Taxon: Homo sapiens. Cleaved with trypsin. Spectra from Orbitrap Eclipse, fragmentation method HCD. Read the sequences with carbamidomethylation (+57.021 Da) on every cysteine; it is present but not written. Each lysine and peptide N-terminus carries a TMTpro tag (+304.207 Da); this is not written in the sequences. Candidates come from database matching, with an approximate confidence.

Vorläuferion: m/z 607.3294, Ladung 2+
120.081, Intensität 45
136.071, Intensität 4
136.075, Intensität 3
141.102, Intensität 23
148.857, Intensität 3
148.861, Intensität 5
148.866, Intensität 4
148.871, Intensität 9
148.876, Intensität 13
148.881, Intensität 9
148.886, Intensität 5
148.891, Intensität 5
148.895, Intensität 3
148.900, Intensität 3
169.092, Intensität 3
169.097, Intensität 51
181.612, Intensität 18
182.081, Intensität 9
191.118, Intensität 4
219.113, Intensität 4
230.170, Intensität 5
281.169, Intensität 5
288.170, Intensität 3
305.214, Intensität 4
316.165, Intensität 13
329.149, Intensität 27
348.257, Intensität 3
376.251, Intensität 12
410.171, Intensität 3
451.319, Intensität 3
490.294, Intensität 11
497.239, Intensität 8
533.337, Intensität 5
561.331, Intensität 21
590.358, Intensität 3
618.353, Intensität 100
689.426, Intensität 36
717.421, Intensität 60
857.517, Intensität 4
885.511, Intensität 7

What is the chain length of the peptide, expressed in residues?
Residues: 10.

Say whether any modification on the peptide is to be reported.
None.

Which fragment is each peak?
y1	182.081
y2	329.149
y4	497.239
b1	376.251
b3	490.294
b4	561.331
b5	618.353
b6	717.421
b8	885.511
a1	348.257
a4	533.337
a5	590.358
a6	689.426
a8	857.517
PA-CO internal	141.102
PA internal	169.097
AF-CO internal	191.118
AF internal	219.113
PAF internal	316.165
imm. F	120.081
imm. Y	136.075
cleaved tag	305.214

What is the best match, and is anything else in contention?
{"AGGAGVPAFY": 0.99}